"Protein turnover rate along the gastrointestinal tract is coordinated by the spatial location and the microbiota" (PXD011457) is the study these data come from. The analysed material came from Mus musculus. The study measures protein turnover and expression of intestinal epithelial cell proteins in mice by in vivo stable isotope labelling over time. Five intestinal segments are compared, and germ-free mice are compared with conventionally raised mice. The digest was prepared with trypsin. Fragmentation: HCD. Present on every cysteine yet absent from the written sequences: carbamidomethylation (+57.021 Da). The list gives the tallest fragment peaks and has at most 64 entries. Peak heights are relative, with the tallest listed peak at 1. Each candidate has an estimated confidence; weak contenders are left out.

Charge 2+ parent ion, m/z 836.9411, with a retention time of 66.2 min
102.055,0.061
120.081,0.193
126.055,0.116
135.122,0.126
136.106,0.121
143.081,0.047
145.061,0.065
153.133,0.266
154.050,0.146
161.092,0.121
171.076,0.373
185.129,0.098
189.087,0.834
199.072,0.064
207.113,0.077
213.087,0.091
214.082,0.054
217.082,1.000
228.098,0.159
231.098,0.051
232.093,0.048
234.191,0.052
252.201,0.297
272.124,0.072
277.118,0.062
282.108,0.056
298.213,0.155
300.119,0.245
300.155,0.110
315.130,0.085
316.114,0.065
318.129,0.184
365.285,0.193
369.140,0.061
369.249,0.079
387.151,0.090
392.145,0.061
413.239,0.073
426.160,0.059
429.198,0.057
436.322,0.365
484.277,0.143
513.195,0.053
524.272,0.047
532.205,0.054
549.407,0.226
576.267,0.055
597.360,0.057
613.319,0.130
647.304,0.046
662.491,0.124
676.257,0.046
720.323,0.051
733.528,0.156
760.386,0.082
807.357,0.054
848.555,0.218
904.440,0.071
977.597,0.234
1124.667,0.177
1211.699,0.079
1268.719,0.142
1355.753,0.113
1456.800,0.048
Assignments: 153.13 -> y1 +K(+6.02), 252.20 -> y2 +V, 365.29 -> y3 +I, 436.32 -> y4 +A, 549.41 -> y5 +L, 662.49 -> y6 +L, 733.53 -> y7 +A, 848.56 -> y8 +D, 977.60 -> y9 +E, 1124.67 -> y10 +F, 1211.70 -> y11 +S, 1268.72 -> y12 +G, 1355.75 -> y13 +S, 1456.80 -> y14 +T, 217.08 -> b2 +SE, 318.13 -> b3 +T, 135.12 -> y1-H2O, 136.11 -> y1-NH3, 234.19 -> y2-H2O, 199.07 -> b2-H2O, 300.12 -> b3-H2O, 387.15 -> b4-H2O, 189.09 -> a2, 145.06 -> int(SG), 185.13 -> int(AL), 213.09 -> int(ET-H2O), 214.08 -> int(SGS-H2O), 231.10 -> int(ET), 232.09 -> int(SGS), 277.12 -> int(FE), 298.21 -> int(ALL), 300.16 -> int(DAL), 316.11 -> int(EDA), 369.25 -> int(ALLA), 392.15 -> int(FED), 413.24 -> int(DALL), 429.20 -> int(EDAL), 102.06 -> imm E, 120.08 -> imm F
Candidates:
- SETSGSFEDALLAIVK(+6.02): very strong
Modified residues: a heavy SILAC label on K16
Error: +0.8 ppm
Intensity explained: 75%
Protein: Annexin A4 (Anxa4, P97429)
Protein positions: 226-241
Protein's organism: Mus musculus